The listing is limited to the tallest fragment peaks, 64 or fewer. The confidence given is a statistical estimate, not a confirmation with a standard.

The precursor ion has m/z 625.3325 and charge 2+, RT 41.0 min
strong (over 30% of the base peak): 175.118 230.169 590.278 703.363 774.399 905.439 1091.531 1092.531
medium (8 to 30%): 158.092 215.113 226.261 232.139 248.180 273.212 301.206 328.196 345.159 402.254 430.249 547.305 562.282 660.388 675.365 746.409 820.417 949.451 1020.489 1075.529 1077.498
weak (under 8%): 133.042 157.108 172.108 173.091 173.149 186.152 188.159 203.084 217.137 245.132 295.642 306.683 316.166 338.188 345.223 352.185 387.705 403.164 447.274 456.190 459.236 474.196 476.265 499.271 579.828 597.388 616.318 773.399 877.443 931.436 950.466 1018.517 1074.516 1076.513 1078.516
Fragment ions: 175.118 -> y1 +R, 232.139 -> y2 +G, 345.223 -> y3 +L, 476.265 -> y4 +M, 547.305 -> y5 +A, 660.388 -> y6 +L, 820.417 -> y7 +C[Carbamidomethyl], 949.451 -> y8 +E, 301.206 -> b1 +[TMT6plex]-A, 430.249 -> b2 +E, 590.278 -> b3 +C[Carbamidomethyl], 703.363 -> b4 +L, 774.399 -> b5 +A, 905.439 -> b6 +M, 1018.517 -> b7 +L, 1075.529 -> b8 +G, 157.108 -> y1-H2O, 158.092 -> y1-NH3, 215.113 -> y2-NH3, 328.196 -> y3-NH3, 459.236 -> y4-NH3, 931.436 -> y8-H2O, 273.212 -> a1, 402.254 -> a2, 562.282 -> a3, 675.365 -> a4, 746.409 -> a5, 877.443 -> a6, 616.318 -> precursor-H2O²⁺, 203.084 -> int AM, 217.137 -> int ML-CO, 245.132 -> int ML, 316.166 -> int LAM, 345.159 -> int C[Carbamidomethyl]LA, 403.164 -> int EC[Carbamidomethyl]L, 474.196 -> int EC[Carbamidomethyl]LA, 133.042 -> immonium C(cam), 230.169 -> tag ion
Peptide call: [TMT6plex]-AEC[Carbamidomethyl]LAMLGR (almost certain, 99%)
Modified residues: a TMT 6/10/11-plex tag on the N-terminus and carbamidomethylation on C3; Precursor error: -1.4 ppm; Share of listed intensity explained: 71%; Bond coverage: 8 of 8; Source protein: DnaJ homolog subfamily C member 7 (DNAJC7, Q99615); Position in protein: 183-191; Observed mass: 1248.650 Da; Residues the ladder does not order: none

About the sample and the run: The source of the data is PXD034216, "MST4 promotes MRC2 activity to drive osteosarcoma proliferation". organism=Homo sapiens. Sample conditions: strain: SaOS-2; material: osteosarcoma cells; tmt mix: MST4 overexpression and empty vector control, three replicates each. Digestion: trypsin. MS2 spectra: HCD, acquired on Orbitrap Fusion.